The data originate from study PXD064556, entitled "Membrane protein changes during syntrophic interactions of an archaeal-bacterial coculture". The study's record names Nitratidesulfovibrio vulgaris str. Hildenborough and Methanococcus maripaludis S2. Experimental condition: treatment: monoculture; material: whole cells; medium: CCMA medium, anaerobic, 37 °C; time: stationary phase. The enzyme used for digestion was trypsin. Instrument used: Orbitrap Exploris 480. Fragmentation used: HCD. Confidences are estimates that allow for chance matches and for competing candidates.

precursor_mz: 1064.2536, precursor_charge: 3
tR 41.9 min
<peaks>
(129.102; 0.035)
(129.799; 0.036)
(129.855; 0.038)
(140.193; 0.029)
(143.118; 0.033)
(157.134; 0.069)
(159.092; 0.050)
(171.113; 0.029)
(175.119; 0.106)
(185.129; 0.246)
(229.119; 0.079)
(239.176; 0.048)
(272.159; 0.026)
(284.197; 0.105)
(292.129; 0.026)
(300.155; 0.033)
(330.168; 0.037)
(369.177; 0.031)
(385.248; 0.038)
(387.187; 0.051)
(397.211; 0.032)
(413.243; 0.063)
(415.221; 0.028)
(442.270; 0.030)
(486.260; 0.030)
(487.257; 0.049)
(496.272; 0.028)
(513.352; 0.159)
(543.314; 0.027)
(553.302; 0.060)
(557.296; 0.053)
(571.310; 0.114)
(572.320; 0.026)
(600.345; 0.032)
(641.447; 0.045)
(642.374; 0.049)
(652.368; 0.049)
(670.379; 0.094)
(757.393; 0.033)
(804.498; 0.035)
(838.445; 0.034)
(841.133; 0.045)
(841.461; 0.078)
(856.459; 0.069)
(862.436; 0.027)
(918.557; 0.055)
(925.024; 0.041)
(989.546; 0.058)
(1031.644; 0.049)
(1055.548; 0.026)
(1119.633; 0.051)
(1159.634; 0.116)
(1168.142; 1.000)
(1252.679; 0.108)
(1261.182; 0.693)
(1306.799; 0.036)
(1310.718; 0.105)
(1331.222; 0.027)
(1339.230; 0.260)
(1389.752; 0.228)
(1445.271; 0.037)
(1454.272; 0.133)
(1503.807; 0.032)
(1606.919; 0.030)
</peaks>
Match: LAVETGVWPLFEIENGEFKLNYKPLKR
Match probability: 99%
Modifications: none | Molecular formula: C151H232N36O40 | Monoisotopic mass: 3189.7227 Da | Precursor error: +5.1 ppm | Bonds covered: 17 of 26 | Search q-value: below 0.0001 | Measured neutral mass: 3189.739 Da | Order not shown by the fragments: L1-A2, L10-F11, I13-E14, N15-E17, F18-K19, N21-Y22, P24-K26
Annotated peaks:
<peaks>
(129.102; 0.035) = unknown
(129.799; 0.036) = unknown
(129.855; 0.038) = unknown
(140.193; 0.029) = unknown
(143.118; 0.033) = internal-AV-CO
(157.134; 0.069) = a2
(159.092; 0.050) = W immonium
(171.113; 0.029) = internal-AV
(175.119; 0.106) = y1
(185.129; 0.246) = b2
(229.119; 0.079) = internal-VE
(239.176; 0.048) = unknown
(272.159; 0.026) = unknown
(284.197; 0.105) = b3
(292.129; 0.026) = unknown
(300.155; 0.033) = internal-AVE
(330.168; 0.037) = internal-VET
(369.177; 0.031) = unknown
(385.248; 0.038) = a4
(387.187; 0.051) = internal-VETG
(397.211; 0.032) = unknown
(413.243; 0.063) = b4
(415.221; 0.028) = unknown
(442.270; 0.030) = unknown
(486.260; 0.030) = unknown
(487.257; 0.049) = internal-PLFE
(496.272; 0.028) = b5-H2O
(513.352; 0.159) = y4
(543.314; 0.027) = a6
(553.302; 0.060) = b6-H2O
(557.296; 0.053) = unknown
(571.310; 0.114) = b6
(572.320; 0.026) = unknown
(600.345; 0.032) = internal-PLFEI
(641.447; 0.045) = y5
(642.374; 0.049) = unknown
(652.368; 0.049) = b7-H2O
(670.379; 0.094) = b7
(757.393; 0.033) = unknown
(804.498; 0.035) = unknown
(838.445; 0.034) = b8-H2O
(841.133; 0.045) = unknown
(841.461; 0.078) = unknown
(856.459; 0.069) = b8
(862.436; 0.027) = unknown
(918.557; 0.055) = y7
(925.024; 0.041) = y15²⁺
(989.546; 0.058) = y16²⁺
(1031.644; 0.049) = y8
(1055.548; 0.026) = unknown
(1119.633; 0.051) = y18²⁺
(1159.634; 0.116) = y19-NH3²⁺
(1168.142; 1.000) = y19²⁺
(1252.679; 0.108) = y20-NH3²⁺
(1261.182; 0.693) = y20²⁺
(1306.799; 0.036) = y10
(1310.718; 0.105) = y21²⁺
(1331.222; 0.027) = unknown
(1339.230; 0.260) = y22²⁺
(1389.752; 0.228) = y23²⁺
(1445.271; 0.037) = y24-H2O²⁺
(1454.272; 0.133) = y24²⁺
(1503.807; 0.032) = y25²⁺
(1606.919; 0.030) = y13
</peaks>